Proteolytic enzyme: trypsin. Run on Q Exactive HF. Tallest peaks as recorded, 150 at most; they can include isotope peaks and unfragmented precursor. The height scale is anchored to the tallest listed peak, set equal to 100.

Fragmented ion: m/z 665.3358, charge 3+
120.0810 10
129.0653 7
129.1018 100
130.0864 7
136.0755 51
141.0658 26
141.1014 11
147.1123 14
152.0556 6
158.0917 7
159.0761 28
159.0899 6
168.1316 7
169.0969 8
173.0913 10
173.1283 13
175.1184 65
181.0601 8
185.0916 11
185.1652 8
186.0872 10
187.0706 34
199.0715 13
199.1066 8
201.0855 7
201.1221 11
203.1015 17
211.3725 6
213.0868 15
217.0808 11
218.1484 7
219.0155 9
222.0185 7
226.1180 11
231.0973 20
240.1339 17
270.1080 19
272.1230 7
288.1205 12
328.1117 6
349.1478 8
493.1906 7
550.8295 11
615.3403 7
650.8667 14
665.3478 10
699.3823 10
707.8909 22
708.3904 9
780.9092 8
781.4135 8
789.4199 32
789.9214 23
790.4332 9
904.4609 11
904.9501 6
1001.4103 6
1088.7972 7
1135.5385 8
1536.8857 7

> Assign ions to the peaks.
| m/z | ion |
|---|---|
| 175.1184 | y(1) +R |
| 550.8295 | y(9)++ |
| 615.3403 | y(10)++ +E |
| 650.8667 | y(11)++ +A |
| 707.8909 | y(12)++ +N |
| 789.4199 | y(13)++ +Y |
| 904.4609 | y(15)++ +TE |
| 187.0706 | b(2) +AD |
| 288.1205 | b(3) +T |
| 158.0917 | y(1)-NH3 |
| 699.3823 | y(12)-NH3++ |
| 780.9092 | y(13)-NH3++ |
| 270.1080 | b(3)-H2O |
| 159.0761 | a(2) |
| 272.1230 | internal EAA |
| 349.1478 | internal YNA |
| 136.0755 | imm. Y |
| 708.3904 | y(12)++ 13C |
| 781.4135 | y(13)-NH3++ 13C |
| 789.9214 | y(13)++ 13C |

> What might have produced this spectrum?
ADTEYNAEEAAEIKKRR
Assignment confidence: 99%
Lower-ranked matches: none

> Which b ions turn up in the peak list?
b2 and b3.

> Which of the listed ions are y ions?
y1, y9, y10, y11, y12, y13 and y15.

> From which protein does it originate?
Ribosomal protein S15 (Aud_000984, A0A8E0QIJ2, Aspergillus udagawae), residues 2 to 18; the same sequence is also encoded elsewhere (other genes: 2).

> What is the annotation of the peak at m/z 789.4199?
The ion at m/z 789.4199 is y(13)++, corresponding to the last 13 residues (YNAEEAAEIKKRR), charge 2+.